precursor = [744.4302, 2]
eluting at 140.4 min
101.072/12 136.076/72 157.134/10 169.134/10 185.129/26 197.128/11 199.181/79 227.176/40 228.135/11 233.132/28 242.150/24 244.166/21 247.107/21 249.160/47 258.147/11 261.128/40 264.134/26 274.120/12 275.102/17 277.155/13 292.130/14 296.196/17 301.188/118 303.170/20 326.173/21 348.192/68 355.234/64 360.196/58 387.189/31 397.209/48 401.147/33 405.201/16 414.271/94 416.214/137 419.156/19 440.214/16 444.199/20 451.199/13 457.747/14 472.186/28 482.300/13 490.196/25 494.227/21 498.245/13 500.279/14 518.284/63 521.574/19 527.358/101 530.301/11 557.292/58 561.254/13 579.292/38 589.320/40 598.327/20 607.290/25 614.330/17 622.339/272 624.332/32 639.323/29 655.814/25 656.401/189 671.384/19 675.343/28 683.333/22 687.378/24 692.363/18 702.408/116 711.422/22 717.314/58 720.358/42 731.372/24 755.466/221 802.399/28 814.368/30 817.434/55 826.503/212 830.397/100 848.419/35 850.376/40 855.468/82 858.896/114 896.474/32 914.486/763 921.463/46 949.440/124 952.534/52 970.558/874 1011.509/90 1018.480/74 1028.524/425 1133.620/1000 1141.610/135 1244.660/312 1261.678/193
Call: IIQYGSAVELIGPK [0.99]
PTMs: none; Elemental formula: C69H114N16O20; Error: +4.2 ppm; Explained intensity: 51%; Backbone bonds with an ion: 10 of 13; Protein: NAD/NADP octopine/nopaline dehydrogenase, alpha-helical domain-containing protein (BN1205_083830, V4ZJ48); Stretches of unproven order: G5-S6, P13-K14
Fragment ions: 244.166: y2, 301.188: y3, 414.271: y4, 527.358: y5, 656.401: y6, 755.466: y7, 826.503: y8, 970.558: y10, 1133.620: y11, 1261.678: y12, 227.176: b2, 355.234: b3, 1244.660: y12-NH3, 622.339: y12-H2O^2, 199.181: a2, 242.150: internal IQ, 258.147: internal SAV, 264.134: internal QY-CO, 292.130: internal QY, 387.189: internal SAVE, 101.072: immonium Q, 136.076: immonium Y
Likely interfering peptide: LAYINPDLALEEK/2 at m/z 744.90, with 185.129: b2, 348.192: b3, 405.201: y3, 518.284: y4, 589.320: y5, 702.408: y6, 817.434: y7, 914.486: y8, 1028.524: y9, 1141.610: y10

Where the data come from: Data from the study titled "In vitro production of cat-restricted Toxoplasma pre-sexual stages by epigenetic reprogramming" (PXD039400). The study covers Homo sapiens and Toxoplasma gondii RH. Sample details: strain: RH AP2XII-1 mAID / AP2XI-2 mAID; material: infected human foreskin fibroblast cells; genotype: AP2XII-1 and AP2XI-2 conditional double knockdown (auxin-inducible degron); treatment: indole-3-acetic acid (AP2 depletion); time: 48 h; medium: DMEM with 10% fetal bovine serum. The digest was prepared with trypsin. The mass spectrometer was Q Exactive HF.